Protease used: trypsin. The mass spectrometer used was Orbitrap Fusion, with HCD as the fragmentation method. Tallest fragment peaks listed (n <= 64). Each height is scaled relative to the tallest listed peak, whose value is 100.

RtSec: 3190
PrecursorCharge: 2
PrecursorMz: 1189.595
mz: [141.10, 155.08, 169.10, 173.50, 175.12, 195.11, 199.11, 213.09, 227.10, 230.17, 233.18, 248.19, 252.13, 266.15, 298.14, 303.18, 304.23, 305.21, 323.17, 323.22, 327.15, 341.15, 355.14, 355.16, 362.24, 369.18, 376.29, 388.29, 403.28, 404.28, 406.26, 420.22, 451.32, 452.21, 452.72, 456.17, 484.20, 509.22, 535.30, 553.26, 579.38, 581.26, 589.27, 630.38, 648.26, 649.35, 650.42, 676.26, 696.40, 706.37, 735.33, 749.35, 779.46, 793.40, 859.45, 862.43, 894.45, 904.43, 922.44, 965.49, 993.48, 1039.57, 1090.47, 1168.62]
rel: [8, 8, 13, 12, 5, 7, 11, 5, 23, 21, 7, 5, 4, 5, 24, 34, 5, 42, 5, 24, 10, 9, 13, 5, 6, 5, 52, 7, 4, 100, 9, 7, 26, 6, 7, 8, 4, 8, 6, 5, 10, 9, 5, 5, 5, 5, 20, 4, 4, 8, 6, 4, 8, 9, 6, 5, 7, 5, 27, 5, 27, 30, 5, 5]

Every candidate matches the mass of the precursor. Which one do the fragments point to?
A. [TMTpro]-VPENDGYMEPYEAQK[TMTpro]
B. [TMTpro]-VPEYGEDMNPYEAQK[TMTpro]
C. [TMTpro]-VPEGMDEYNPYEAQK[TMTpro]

[TMTpro]-VPENDGYMEPYEAQK[TMTpro] (A). Matched b and y ions stand at 9 for A, 7 for B and 7 for C.

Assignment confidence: 0.99
Peak annotations:
* 451.32 = y1 +K[TMTpro]
* 579.38 = y2 +Q
* 650.42 = y3 +A
* 779.46 = y4 +E
* 1039.57 = y6 +PY
* 1168.62 = y7 +E
* 404.28 = b1 +[TMTpro]-V
* 630.38 = b3 +PE
* 859.45 = b5 +ND
* 376.29 = a1
* 341.15 = internal PEN
* 456.17 = internal PEND
* 676.26 = internal PENDGY
* 305.21 = cleaved tag